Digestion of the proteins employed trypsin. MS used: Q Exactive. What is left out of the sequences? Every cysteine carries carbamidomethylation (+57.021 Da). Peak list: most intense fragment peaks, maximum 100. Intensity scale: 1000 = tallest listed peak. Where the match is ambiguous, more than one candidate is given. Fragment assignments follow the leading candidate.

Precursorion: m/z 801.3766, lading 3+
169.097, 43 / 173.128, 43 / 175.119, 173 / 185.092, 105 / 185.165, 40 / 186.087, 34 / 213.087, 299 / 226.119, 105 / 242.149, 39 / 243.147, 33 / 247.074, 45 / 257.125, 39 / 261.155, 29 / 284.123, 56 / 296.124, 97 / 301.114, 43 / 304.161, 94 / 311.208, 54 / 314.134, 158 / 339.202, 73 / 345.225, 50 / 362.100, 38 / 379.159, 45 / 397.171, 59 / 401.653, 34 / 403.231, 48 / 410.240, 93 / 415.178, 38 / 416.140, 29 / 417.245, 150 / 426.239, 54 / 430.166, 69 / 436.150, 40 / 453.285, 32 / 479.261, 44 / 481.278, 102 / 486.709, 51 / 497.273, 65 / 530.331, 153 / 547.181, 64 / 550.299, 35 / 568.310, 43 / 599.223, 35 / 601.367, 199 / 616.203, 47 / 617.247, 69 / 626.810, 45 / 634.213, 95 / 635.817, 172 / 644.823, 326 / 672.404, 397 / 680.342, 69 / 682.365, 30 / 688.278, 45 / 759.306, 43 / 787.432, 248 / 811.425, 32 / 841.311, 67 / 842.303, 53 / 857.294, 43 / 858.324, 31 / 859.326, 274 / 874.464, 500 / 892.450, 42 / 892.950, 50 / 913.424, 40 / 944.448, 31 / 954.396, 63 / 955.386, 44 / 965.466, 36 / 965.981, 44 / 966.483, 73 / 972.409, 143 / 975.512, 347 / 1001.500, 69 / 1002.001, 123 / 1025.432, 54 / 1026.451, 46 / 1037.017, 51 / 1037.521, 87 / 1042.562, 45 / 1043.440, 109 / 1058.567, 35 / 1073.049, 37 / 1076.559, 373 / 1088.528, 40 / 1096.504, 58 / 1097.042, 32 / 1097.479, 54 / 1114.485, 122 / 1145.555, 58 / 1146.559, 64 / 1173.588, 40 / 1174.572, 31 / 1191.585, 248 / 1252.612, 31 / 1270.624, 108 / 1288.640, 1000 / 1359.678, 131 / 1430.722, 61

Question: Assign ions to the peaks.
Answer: 1288.640 y12; 874.464 y8; 672.404 y6; 1076.559 y10; 975.512 y9; 644.823 y12++; 213.087 internal PD; 859.326 b9; 1191.585 y11; 787.432 y7; 601.367 y5; 175.119 y1; 635.817 y12-H2O++; 314.134 internal PDT; 530.331 y4; 417.245 y3; 972.409 b10; 1359.678 y13; 1114.485 b12; 1043.440 b11; 1270.624 y12-H2O; 185.092 internal SP; 226.119 internal PAG; 481.278 internal PAGLAA; 296.124 internal PDT-H2O; 634.213 b6; 304.161 y2; 410.240 internal PAGLA; 339.202 internal PAGL; 680.342 y13++; 841.311 b9-H2O; 547.181 b5; 954.396 b10-H2O; 1430.722 y14; 284.123 internal APD; 1025.432 b11-H2O; 842.303 b9-NH3; 616.203 b6-H2O; 247.074 b2; 955.386 b10-NH3; 301.114 internal DGQ; 169.097 internal PA; 242.149 internal AGL; 362.100 b3; 186.087 internal GQ; 416.140 internal DDGQ

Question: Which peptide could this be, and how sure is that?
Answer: MDDGQSPAGLAAPDTTSDAALLER
How sure: 99%

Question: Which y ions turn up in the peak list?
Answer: y1, y2, y3, y4, y5, y6, y7, y8, y9, y10, y11, y12, y13 and y14.

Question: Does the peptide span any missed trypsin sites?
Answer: Missed sites: 0.